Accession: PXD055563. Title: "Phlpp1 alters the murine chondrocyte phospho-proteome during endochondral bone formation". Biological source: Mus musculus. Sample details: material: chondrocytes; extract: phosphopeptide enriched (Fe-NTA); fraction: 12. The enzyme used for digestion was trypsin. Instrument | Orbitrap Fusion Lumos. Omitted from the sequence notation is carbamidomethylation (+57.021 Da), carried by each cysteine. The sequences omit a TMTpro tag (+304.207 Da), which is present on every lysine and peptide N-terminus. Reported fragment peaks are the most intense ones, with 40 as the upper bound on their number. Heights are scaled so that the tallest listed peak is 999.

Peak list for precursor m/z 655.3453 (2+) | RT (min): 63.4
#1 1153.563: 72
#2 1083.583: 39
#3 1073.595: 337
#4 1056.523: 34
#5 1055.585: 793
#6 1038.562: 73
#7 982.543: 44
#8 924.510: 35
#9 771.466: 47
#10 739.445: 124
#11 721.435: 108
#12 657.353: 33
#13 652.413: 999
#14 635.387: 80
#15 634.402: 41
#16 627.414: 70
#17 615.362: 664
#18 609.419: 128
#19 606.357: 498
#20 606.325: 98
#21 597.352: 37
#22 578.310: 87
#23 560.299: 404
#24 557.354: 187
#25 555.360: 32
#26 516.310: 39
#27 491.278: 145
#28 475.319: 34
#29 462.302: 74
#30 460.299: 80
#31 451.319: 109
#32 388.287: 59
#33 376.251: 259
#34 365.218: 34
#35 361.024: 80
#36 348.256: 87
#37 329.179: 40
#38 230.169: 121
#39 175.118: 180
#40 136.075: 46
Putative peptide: ADS[Phospho]PPAVIR - secure, 99%
PTMs: phosphorylation on S3
Formula: C48[13C]7H94N13[15N]2O19P
Error: -0.2 ppm
Cleavages seen: 5 of 8
From protein: Nascent polypeptide-associated complex subunit alpha, muscle-specific form (Naca, P70670)
Protein positions: 563-571
Species: Mus musculus
Observed mass: 1308.676 Da
Order taken from the database: P5-I8
Fragment annotation: {"y6": 652.41, "precursor-H3PO4^2+": 606.36, "b3-H3PO4": 560.30, "b1": 376.25, "y1": 175.12, "b2": 491.28, "y7-H3PO4": 721.44, "a1": 348.26, "y6-NH3": 635.39, "b7-H3PO4": 924.51, "PPAV internal": 365.22, "b4-H3PO4": 657.35, "y5": 555.36}